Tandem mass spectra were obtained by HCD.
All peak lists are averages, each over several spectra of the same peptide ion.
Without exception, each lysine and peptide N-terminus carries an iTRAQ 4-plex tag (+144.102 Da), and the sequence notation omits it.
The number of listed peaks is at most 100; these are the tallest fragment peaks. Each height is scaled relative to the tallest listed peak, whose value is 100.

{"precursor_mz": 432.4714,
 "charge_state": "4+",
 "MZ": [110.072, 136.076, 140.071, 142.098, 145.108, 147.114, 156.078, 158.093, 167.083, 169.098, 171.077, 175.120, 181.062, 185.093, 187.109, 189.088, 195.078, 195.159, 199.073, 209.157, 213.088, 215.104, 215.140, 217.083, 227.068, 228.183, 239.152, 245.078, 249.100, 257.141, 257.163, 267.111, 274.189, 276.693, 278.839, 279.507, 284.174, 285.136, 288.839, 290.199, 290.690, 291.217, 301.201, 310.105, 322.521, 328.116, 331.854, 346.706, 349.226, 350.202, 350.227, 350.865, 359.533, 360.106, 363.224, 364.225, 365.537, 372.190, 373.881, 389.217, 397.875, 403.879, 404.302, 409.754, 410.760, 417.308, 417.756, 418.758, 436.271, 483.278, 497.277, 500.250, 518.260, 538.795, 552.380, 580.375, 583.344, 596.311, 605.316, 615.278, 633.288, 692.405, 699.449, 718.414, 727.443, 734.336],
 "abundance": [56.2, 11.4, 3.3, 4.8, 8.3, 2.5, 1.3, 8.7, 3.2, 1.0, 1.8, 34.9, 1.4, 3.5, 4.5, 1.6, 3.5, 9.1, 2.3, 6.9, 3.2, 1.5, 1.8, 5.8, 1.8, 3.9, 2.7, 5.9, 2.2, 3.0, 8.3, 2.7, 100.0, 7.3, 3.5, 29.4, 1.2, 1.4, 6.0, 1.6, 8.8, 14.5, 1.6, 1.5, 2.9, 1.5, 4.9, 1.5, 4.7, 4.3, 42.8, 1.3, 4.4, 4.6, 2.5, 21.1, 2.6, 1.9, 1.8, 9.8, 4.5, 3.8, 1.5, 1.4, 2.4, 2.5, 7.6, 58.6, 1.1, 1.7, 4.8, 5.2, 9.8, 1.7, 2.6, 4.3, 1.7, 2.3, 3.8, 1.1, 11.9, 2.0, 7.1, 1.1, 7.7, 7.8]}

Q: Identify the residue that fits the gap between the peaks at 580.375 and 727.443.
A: gap=147.068; residue=phenylalanine (F); residue mass=147.068

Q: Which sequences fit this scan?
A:
  KYFHETDEDVR | high

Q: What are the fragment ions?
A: y2 at 274.19, Imm-H at 110.07, y1 at 175.12, b3++ at 364.23, y5 at 633.29, Imm-Y at 136.08, y4 at 518.26, y3 at 389.22, b2++ at 290.69, y1-NH3 at 158.09, whole tag at 145.11, y2-NH3 at 257.16, y6 at 734.34, b3 at 727.44, a3 at 699.45, b1++ at 209.16, b4+++ at 288.84, internal-DE at 245.08, internal-TD at 217.08, y4-H2O at 500.25, b5+++ at 331.85, b5++ at 497.28, internal-DED at 360.11, internal-DV-CO at 187.11, b2 at 580.38, b7+++ at 403.88, b7++ at 605.32, internal-FH-CO at 257.14, internal-HE at 267.11, b6+++ at 365.54, a2 at 552.38, b1 at 417.31, internal-TD-H2O at 199.07, b7-H2O++ at 596.31, internal-HE-H2O at 249.10, y3-NH3 at 372.19, internal-DE-H2O at 227.07, b6-H2O++ at 538.80, internal-TD-CO at 189.09, internal-DV at 215.10, internal-FH at 285.14, y5-H2O at 615.28

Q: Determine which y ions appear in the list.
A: y1, y2, y3, y4, y5 and y6.